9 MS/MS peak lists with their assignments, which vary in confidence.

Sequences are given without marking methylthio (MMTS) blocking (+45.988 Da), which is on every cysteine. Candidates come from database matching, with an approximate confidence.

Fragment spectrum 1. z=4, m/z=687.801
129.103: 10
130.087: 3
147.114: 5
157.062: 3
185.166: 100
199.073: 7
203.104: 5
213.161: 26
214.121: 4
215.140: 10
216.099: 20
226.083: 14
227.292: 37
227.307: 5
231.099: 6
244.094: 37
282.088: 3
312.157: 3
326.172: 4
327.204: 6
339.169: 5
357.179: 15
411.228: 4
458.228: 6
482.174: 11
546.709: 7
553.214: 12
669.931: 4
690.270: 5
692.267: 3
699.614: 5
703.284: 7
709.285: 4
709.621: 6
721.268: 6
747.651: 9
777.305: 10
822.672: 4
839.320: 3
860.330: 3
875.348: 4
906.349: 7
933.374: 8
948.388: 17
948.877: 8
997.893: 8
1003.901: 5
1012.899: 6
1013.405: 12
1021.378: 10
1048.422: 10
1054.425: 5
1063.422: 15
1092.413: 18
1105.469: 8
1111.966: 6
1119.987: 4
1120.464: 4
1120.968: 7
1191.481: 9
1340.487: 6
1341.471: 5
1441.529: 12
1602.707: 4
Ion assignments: none
Candidate: none found

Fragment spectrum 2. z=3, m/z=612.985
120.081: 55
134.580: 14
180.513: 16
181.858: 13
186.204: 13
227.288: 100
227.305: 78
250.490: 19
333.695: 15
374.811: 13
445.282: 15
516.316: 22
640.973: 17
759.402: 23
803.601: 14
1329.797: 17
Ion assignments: imm F at 120.08 | y4 at 445.28 | y5 at 516.32 | y7 at 759.40
Candidate: TLVM[Oxidation]LEDFLNEALANK
ID confidence: 60%

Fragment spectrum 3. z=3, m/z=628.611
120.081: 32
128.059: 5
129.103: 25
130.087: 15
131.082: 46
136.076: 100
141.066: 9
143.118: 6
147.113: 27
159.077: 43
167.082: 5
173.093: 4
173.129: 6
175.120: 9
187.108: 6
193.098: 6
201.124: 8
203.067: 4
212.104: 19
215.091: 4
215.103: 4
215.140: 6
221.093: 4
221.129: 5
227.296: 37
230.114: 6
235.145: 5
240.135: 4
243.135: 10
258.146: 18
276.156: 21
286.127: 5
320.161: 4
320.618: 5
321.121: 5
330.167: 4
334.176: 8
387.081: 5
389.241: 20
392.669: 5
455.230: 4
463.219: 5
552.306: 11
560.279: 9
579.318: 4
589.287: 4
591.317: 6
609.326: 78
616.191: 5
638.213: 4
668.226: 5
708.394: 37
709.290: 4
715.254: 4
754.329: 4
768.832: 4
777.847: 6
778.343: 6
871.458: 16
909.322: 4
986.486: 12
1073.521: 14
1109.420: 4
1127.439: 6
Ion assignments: none
Candidate: no reliable match

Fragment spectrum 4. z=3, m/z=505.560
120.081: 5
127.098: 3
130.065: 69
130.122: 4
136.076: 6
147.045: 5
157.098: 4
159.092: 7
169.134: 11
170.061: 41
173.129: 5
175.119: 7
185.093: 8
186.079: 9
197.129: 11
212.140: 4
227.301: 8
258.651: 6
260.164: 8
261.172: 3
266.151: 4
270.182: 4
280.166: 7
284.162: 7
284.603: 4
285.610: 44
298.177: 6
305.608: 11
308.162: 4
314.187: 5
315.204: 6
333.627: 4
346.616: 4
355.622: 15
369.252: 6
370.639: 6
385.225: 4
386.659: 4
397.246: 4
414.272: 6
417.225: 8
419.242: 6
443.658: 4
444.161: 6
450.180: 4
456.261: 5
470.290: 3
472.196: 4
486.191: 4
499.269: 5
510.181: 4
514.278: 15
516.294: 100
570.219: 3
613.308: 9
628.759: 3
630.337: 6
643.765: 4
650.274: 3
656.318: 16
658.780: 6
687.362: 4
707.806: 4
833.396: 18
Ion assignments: none
Candidate: no peptide assigned

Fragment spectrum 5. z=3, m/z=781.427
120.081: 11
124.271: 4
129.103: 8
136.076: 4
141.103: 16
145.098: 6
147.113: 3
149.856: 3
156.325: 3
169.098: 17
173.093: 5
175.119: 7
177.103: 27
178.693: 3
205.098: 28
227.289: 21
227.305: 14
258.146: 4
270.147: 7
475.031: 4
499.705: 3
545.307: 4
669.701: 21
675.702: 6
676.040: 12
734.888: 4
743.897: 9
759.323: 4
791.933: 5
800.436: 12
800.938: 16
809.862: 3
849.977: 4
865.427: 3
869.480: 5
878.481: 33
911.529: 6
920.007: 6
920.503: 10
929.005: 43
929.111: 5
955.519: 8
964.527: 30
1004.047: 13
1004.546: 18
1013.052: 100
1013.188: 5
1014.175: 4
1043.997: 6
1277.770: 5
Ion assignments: none
Candidate: no peptide assigned

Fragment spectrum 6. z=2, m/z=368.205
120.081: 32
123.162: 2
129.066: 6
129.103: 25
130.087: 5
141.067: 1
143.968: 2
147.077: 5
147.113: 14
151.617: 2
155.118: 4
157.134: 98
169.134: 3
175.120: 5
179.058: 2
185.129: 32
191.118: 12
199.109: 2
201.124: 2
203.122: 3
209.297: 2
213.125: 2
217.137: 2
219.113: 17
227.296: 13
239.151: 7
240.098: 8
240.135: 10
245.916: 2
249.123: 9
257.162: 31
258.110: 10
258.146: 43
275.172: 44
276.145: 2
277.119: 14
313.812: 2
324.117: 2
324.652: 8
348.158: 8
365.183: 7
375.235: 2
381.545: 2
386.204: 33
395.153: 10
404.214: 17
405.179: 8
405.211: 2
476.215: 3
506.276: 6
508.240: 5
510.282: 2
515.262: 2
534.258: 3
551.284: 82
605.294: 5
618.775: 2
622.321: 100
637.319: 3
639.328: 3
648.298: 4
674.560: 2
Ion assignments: none
Candidate: none found

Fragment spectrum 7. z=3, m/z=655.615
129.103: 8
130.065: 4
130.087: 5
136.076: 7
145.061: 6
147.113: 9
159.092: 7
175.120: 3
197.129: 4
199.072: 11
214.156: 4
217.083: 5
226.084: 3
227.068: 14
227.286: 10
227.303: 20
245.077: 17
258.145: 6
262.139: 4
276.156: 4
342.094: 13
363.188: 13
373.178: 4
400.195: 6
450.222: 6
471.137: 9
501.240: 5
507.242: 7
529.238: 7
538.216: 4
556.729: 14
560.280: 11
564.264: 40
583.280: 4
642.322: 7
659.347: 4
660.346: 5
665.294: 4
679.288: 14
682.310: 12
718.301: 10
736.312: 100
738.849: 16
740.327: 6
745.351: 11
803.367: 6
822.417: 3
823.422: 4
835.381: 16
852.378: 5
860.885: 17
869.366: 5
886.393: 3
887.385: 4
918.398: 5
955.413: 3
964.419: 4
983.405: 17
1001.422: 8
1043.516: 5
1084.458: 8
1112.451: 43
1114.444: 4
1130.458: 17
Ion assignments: none
Candidate: unknown

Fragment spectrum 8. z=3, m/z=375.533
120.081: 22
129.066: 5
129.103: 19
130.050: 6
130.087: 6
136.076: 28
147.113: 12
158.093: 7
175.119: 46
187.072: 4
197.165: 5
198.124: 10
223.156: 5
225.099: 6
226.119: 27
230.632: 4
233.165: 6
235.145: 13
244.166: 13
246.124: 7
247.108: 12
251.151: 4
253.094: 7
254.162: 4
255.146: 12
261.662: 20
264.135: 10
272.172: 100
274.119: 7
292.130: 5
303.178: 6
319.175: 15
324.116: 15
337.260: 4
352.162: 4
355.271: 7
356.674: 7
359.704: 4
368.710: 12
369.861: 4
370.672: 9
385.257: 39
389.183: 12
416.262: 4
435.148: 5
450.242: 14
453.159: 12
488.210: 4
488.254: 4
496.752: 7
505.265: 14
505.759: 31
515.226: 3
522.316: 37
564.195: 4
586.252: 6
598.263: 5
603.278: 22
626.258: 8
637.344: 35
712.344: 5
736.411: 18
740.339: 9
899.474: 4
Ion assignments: imm Y at 136.08 | y1-NH3 at 158.09 | y1 at 175.12 | a2 at 198.12 | internal HI-CO at 223.16 | internal DH-CO at 225.10 | b2 at 226.12 | internal HI at 251.15 | internal DH at 253.09 | y2-H2O at 254.16 | y2-NH3 at 255.15 | y4²⁺ at 261.66 | internal QY-CO at 264.14 | y2 at 272.17 | internal QY at 292.13 | y5²⁺ at 319.18 | internal VDH at 352.16 | y6-H2O²⁺ at 359.70 | y6²⁺ at 368.71 | p-NH3³⁺ at 369.86 | b6²⁺ at 370.67 | y3 at 385.26 | b3 at 389.18 | y7²⁺ at 450.24 | b4 at 488.25 | y8-H2O²⁺ at 505.27 | y8-NH3²⁺ at 505.76 | internal YVDH at 515.23 | y4 at 522.32 | b5-NH3 at 586.25 | b5 at 603.28 | y5 at 637.34 | a6 at 712.34 | y6 at 736.41 | b6 at 740.34 | y7 at 899.47
Candidate: PQYVDHIPR
ID confidence: 90%
Modifications: none
Share of listed intensity explained: 72%
Bonds covered: 7 of 8
Order not shown by the fragments: P1-Q2

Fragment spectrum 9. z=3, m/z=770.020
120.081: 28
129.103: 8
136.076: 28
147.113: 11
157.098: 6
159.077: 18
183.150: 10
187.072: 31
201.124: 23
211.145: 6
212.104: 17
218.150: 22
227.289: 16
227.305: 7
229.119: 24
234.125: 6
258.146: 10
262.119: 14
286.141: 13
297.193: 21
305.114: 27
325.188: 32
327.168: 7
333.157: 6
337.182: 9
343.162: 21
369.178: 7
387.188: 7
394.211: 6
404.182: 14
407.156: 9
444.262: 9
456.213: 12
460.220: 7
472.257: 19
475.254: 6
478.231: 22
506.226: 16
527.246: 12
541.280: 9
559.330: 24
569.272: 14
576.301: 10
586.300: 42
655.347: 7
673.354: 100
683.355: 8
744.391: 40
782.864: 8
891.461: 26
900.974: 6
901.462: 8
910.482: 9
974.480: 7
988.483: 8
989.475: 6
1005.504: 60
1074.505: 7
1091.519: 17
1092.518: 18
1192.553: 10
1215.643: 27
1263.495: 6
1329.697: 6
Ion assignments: none
Candidate: unassigned

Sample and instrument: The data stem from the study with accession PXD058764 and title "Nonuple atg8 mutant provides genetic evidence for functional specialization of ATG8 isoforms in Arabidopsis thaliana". The sample is from Arabidopsis thaliana. Recorded for this sample: strain: Col-0; material: seedlings, 7-day-old; extract: streptavidin pull-down of biotinylated proteins, on-bead trypsin digest. The protein sample was treated with trypsin for digestion. The measurements used Orbitrap Exploris 480 as the mass spectrometer and HCD for fragmentation.